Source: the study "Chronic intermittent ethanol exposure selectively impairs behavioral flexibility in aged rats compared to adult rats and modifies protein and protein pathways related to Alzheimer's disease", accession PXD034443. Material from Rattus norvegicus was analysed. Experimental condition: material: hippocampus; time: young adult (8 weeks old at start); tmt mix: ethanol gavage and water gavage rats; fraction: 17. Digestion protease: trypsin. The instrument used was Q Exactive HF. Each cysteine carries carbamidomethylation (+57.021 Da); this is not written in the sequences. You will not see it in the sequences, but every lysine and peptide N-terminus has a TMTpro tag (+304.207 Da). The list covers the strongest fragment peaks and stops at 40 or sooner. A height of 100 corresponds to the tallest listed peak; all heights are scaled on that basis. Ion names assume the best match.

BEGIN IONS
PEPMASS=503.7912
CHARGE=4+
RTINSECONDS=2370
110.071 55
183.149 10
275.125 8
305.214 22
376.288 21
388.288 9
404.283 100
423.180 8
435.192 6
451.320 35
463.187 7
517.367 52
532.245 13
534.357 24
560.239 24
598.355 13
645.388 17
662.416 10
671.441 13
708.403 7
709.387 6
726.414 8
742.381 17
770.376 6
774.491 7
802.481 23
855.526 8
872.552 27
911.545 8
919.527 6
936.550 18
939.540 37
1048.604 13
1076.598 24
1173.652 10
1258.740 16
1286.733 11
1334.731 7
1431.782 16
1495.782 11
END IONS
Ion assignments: y1 at 451.320, y2 at 598.355, y3 at 726.414, y5 at 936.550, y10 at 1495.782, b1 at 404.283, b2 at 517.367, b4 at 671.441, b5 at 802.481, b6 at 939.540, b7 at 1076.598, b8 at 1173.652, b9 at 1286.733, y2-CH4SO at 534.357, y3-CH4SO at 662.416, y3-H2O at 708.403, y3-NH3 at 709.387, y5-CH4SO at 872.552, y5-NH3 at 919.527, y9-CH4SO at 1334.731, y10-CH4SO at 1431.782, a1 at 376.288, a5 at 774.491, a6 at 911.545, a7 at 1048.604, a9 at 1258.740, internal-HH at 275.125, internal-PGMH at 423.180, internal-GMHH at 463.187, internal-PGMHH at 560.239, imm(H) at 110.071, tag ion at 305.214
Rank 1: VLPGMHHPIQM[Oxidation]K
Confidence in the match: high
Elemental formula: C78[13C]14H152N20[15N]4O21S2 | Theoretical neutral mass: 2011.1356 Da | Precursor error: +0.0 ppm | Backbone bonds with an ion: 10 of 11 | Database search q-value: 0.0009 | From protein: CUGBP Elav-like family member 1 (Celf1, Q4QQT3) | Protein positions: 84-95